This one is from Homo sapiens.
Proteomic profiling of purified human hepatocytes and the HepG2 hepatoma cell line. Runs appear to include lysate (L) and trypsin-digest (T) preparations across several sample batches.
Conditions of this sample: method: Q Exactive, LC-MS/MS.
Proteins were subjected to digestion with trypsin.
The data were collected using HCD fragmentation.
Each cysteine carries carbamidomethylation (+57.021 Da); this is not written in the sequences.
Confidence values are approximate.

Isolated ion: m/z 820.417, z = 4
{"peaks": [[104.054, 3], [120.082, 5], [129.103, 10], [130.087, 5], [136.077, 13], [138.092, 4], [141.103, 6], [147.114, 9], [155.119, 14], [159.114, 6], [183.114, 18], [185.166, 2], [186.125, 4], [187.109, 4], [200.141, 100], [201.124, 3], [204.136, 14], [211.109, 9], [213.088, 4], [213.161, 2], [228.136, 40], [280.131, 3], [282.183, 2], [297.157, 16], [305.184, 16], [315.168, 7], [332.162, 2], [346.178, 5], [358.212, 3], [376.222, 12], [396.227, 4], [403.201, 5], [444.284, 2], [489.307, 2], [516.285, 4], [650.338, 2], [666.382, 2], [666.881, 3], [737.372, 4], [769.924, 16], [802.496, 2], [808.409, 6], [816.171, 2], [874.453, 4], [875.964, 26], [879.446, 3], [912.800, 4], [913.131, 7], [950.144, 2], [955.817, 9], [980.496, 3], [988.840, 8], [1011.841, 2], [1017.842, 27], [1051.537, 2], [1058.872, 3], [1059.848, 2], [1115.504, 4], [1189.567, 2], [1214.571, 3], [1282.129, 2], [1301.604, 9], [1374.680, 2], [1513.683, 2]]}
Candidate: NLSVEDAARLSQEDPDYGIRDLFNAIATGK
Probability correct: 90%
Next best: none
Modified residues: none | Chemical formula: C141H224N40O50 | Explained intensity: 78% | Organism: Homo sapiens
Marked peaks:
| m/z | ion |
|---|---|
| 200.141 | a(2) |
| 228.136 | b(2) |
| 1017.842 | y(28)^3+ |
| 875.964 | y(16)^2+ |
| 183.114 | internal LS-H2O |
| 769.924 | y(14)^2+ |
| 297.157 | b(3)-H2O |
| 305.184 | y(3) |
| 204.136 | y(2) |
| 136.077 | Y immonium |
| 376.222 | y(4) |
| 129.103 | y(1)-H2O |
| 147.114 | y(1) |
| 211.109 | b(2)-NH3 |
| 955.817 | y(26)^3+ |
| 988.840 | y(27)^3+ |
| 913.131 | y(25)^3+ iso1 |
| 315.168 | b(3) |
| 120.082 | F immonium |
| 130.087 | y(1)-NH3 |
| 213.088 | internal DP |
| 737.372 | y(20)^3+ |
| 187.109 | y(2)-NH3 |
| 396.227 | b(4)-H2O |
| 186.125 | y(2)-H2O |
| 516.285 | y(10)-H2O^2+ |
| 874.453 | y(24)^3+ |
| 912.800 | y(25)^3+ |
| 201.124 | internal LS |
| 358.212 | y(4)-H2O |
| 489.307 | y(5) |